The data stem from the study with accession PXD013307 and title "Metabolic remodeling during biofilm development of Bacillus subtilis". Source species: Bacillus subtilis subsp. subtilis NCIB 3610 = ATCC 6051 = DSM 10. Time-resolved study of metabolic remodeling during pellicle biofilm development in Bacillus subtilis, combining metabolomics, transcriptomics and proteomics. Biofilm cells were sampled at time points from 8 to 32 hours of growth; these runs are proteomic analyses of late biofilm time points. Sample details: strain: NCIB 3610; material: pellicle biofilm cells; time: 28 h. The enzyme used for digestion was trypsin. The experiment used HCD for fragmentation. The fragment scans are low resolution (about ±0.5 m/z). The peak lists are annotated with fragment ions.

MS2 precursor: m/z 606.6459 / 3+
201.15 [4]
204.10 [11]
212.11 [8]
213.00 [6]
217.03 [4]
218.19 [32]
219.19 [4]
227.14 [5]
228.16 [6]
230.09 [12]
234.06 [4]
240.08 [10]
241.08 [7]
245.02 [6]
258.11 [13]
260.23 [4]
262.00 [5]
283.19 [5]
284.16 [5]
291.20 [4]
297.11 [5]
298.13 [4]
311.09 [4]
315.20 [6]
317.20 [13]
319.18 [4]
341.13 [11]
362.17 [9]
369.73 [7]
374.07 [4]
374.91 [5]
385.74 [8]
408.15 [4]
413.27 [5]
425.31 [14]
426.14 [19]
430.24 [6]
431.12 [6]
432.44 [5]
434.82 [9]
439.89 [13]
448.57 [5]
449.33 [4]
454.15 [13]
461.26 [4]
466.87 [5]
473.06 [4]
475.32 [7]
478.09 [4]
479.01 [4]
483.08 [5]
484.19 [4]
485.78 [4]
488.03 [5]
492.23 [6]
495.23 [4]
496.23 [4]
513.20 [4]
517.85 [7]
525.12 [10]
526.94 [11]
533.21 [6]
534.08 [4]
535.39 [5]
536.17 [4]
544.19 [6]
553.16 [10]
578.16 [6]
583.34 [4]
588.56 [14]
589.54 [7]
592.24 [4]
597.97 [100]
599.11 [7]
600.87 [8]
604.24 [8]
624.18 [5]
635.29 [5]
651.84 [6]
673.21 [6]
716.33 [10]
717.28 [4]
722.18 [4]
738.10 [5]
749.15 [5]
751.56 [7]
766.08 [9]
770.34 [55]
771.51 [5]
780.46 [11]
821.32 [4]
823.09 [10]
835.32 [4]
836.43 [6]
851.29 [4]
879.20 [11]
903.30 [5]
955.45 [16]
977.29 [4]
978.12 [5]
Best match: none found
Precursor neutral mass: 1816.916 Da